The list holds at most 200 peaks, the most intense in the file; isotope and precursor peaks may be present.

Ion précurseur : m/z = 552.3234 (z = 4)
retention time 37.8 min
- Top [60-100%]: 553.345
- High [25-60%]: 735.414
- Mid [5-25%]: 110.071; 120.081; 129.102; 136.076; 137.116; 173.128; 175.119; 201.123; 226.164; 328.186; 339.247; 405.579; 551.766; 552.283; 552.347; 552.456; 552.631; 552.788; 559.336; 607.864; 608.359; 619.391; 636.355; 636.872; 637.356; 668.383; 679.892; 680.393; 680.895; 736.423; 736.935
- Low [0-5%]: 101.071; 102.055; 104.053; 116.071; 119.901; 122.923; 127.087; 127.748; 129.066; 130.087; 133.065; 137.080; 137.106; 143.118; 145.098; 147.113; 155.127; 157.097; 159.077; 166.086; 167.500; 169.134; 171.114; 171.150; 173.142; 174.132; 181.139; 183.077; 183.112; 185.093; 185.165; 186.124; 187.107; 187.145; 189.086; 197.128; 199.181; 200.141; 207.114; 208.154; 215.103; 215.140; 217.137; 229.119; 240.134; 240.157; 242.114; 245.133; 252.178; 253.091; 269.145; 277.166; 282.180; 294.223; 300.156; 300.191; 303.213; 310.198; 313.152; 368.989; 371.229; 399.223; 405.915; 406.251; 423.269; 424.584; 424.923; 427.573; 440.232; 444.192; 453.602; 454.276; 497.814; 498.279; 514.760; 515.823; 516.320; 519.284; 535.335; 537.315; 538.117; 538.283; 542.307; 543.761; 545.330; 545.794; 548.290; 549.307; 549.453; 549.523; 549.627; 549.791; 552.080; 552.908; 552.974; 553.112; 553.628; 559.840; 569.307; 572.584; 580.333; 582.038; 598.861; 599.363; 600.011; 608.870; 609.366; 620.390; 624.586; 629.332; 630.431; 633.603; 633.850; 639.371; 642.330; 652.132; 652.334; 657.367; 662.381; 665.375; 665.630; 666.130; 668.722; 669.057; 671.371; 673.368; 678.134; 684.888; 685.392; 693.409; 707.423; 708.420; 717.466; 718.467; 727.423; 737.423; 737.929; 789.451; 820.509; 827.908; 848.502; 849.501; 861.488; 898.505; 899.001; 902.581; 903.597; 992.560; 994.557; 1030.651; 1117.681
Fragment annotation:
y(1) +R 175.119
y(2) +K 303.213
y(5) +TLL 630.431
y(6) +S 717.466
y(8) +GK 902.581
y(10) +GA 1030.651
y(10)^2 515.823
y(11) +S 1117.681
y(11)^2 559.336
y(12)^2 +P 607.864
y(12)^3 405.579
y(13)^3 +G 424.584
y(14)^2 +S 679.892
y(14)^3 453.602
b(4) 440.232
b(5)^2 +P 269.145
b(6) +V 636.355
b(7) +V 735.414
b(8) +L 848.502
b(10) +SG 992.560
y(3)-NH3^2 200.141
y(12)-H2O^2 598.861
y(12)-NH3^2 599.363
y(14)-NH3^2 671.371
y(15)-H2O^2 727.423
a(1) 102.055
a(2) 159.077
a(7) 707.423
a(8) 820.509
int. SGP 242.114
int. VLS-H2O 282.180
int. VLS 300.191
int. PSGA 313.152
y(12)^3 13C 405.915
y(12)^3 13C2 406.251
y(13)^3 13C 424.923
y(11)^2 13C 559.840
b(6) 13C 637.356
y(14)^2 13C 680.393
y(14)^2 13C2 680.895
a(7) 13C 708.420
y(6) 13C 718.467
b(7) 13C 736.423
b(7) 13C2 737.423
b(8) 13C 849.501
Proposed peptide: [Acetyl]-SGPRPVVLSGPSGAGKSTLLKR
Reliability: 0.99
Modified residues: acetylation on the N-terminus
Molecular formula: C96H168N30O29
Bonds covered: 14 of 21
Protein's organism: Homo sapiens
Stretches of unproven order: S1-R4, G13-A14, G15-K16, T18-L20

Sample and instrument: The origin of the sample is Homo sapiens. Recorded for this sample: material: cell lysate; method: SILAC, Q Exactive; silac pair: MCF-10A vs MCF-7. For digestion, trypsin was used. Ions fragmented via HCD.